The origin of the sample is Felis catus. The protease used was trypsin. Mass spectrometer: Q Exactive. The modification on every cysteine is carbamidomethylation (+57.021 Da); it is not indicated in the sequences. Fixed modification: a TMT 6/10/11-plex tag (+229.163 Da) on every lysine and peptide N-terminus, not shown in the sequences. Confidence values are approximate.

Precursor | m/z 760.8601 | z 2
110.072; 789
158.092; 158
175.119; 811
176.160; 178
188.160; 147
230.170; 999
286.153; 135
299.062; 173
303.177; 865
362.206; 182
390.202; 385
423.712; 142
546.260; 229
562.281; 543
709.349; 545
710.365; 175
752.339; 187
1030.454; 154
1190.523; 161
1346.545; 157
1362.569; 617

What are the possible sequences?
CTAFHENEQR (prob. 0.99)

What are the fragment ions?
* 175.119 = y1
* 303.177 = y2
* 546.260 = y4
* 1030.454 = y8
* 390.202 = b1
* 562.281 = b3
* 709.349 = b4
* 423.712 = b5^2
* 158.092 = y1-NH3
* 286.153 = y2-NH3
* 362.206 = a1
* 752.339 = p-NH3^2
* 110.072 = imm. H
* 230.170 = intact tag

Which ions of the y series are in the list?
y1, y2, y4 and y8.

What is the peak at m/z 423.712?
Ion b5^2 is the peak at m/z 423.712: the first 5 residues (CTAFH), charge 2+.